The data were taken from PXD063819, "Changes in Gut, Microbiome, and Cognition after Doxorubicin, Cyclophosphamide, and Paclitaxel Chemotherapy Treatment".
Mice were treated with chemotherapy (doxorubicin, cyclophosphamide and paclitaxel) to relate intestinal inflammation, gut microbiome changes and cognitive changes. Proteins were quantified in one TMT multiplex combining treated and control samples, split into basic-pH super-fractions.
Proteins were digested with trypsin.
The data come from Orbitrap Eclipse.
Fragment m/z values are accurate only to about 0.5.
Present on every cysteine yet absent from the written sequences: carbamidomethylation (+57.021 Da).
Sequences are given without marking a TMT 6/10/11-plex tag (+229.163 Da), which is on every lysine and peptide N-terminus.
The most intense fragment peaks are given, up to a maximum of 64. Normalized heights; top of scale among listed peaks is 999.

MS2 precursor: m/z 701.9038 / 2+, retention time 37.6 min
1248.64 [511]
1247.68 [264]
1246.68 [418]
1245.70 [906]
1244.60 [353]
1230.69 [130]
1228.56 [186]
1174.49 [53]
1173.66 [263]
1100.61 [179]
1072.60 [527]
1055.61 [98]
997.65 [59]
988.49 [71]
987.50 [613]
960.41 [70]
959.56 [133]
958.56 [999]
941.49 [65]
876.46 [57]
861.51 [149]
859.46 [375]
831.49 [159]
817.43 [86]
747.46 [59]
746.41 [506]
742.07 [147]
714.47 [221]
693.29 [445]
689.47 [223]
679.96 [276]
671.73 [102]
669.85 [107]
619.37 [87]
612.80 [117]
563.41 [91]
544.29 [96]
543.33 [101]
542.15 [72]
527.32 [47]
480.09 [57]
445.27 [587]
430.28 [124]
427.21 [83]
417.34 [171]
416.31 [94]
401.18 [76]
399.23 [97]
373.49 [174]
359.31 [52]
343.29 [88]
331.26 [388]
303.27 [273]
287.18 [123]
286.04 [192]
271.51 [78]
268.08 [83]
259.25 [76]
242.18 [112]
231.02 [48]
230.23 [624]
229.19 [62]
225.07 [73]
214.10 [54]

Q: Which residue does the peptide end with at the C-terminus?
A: R (arginine).

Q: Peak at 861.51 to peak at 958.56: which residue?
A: The gap amounts to 97.05; the matching residue is proline (P) at residue mass 97.05.

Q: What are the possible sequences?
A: TNPFGLQIQR - high

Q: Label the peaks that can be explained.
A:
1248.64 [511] unknown
1247.68 [264] unknown
1246.68 [418] unknown
1245.70 [906] unknown
1244.60 [353] unknown
1230.69 [130] unknown
1228.56 [186] b9
1174.49 [53] unknown
1173.66 [263] unknown
1100.61 [179] b8
1072.60 [527] y9
1055.61 [98] y9-NH3
997.65 [59] unknown
988.49 [71] b7 M+1
987.50 [613] b7
960.41 [70] unknown
959.56 [133] y8 M+1
958.56 [999] y8
941.49 [65] y8-NH3
876.46 [57] unknown
861.51 [149] y7
859.46 [375] b6
831.49 [159] a6
817.43 [86] unknown
747.46 [59] b5 M+1
746.41 [506] b5
742.07 [147] unknown
714.47 [221] y6
693.29 [445] precursor-H2O++
689.47 [223] b4
679.96 [276] unknown
671.73 [102] unknown
669.85 [107] unknown
619.37 [87] unknown
612.80 [117] unknown
563.41 [91] unknown
544.29 [96] y4
543.33 [101] unknown
542.15 [72] unknown
527.32 [47] y4-NH3
480.09 [57] unknown
445.27 [587] b2
430.28 [124] unknown
427.21 [83] b2-H2O
417.34 [171] a2
416.31 [94] y3
401.18 [76] unknown
399.23 [97] y3-NH3
373.49 [174] unknown
359.31 [52] unknown
343.29 [88] unknown
331.26 [388] b1
303.27 [273] a1 or y2
287.18 [123] unknown
286.04 [192] unknown
271.51 [78] unknown
268.08 [83] unknown
259.25 [76] unknown
242.18 [112] unknown
231.02 [48] unknown
230.23 [624] unknown
229.19 [62] unknown
225.07 [73] unknown
214.10 [54] unknown

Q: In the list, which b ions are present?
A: b1, b2, b4, b5, b6, b7, b8 and b9.

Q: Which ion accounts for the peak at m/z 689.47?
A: m/z 689.47, ion b4, the first 4 residues (TNPF), charge 1+.